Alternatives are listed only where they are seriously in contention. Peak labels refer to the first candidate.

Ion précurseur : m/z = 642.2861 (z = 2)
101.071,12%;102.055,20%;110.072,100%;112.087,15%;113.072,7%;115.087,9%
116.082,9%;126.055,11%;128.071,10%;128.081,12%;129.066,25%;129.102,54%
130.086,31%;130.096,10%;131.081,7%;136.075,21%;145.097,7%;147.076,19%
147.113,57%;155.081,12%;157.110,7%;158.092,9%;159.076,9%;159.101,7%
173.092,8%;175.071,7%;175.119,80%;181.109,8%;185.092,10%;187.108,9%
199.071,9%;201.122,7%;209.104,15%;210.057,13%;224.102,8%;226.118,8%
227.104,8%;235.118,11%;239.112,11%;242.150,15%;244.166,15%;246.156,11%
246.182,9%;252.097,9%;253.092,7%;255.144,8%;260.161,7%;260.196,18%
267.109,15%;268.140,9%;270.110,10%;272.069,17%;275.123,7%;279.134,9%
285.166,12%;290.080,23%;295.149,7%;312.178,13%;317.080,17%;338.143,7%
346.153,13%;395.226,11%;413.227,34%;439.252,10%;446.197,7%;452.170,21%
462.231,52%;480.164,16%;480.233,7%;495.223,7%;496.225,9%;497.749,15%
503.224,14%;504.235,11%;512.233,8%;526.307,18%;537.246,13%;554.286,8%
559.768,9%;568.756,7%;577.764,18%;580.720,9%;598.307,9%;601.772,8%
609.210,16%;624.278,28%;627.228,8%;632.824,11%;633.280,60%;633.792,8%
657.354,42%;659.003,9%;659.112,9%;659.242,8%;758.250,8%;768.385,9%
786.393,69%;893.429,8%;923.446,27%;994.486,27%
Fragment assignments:
m/z 175.119: y1
m/z 312.178: y2
m/z 413.227: y3
m/z 526.307: y4
m/z 657.354: y5
m/z 786.393: y6
m/z 923.446: y7
m/z 462.231: y7++
m/z 994.486: y8
m/z 497.749: y8++
m/z 577.764: y9++
m/z 290.080: b2
m/z 627.228: b5
m/z 758.250: b6
m/z 157.110: y1-H2O
m/z 158.092: y1-NH3
m/z 295.149: y2-NH3
m/z 768.385: y6-H2O
m/z 568.756: y9-H2O++
m/z 272.069: b2-H2O
m/z 480.164: b4-H2O
m/z 609.210: b5-H2O
m/z 102.055: a1
m/z 633.280: p-H2O++
m/z 181.109: internal-AH-CO
m/z 209.104: internal-AH
m/z 239.112: internal-TH
m/z 267.109: internal-HE
m/z 110.072: imm. H
m/z 112.087: imm. R-NH3
Rank 1: EC(+57.02)AHEMITHR (prob. 0.99)
PTMs: carbamidomethylation on C2
Elemental formula: C51H82N18O17S2
Intensity explained: 47%
Bond coverage: 9 of 9
Protein: Golgi apparatus protein 1 homolog (F14E5.2, Q19459)
Protein positions: 353-362

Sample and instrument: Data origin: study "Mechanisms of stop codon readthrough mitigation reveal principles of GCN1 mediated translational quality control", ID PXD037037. Species in the dataset: Caenorhabditis elegans and Homo sapiens. The enzyme used for digestion was trypsin. The instrument was Q Exactive HF, and the fragmentation method was HCD.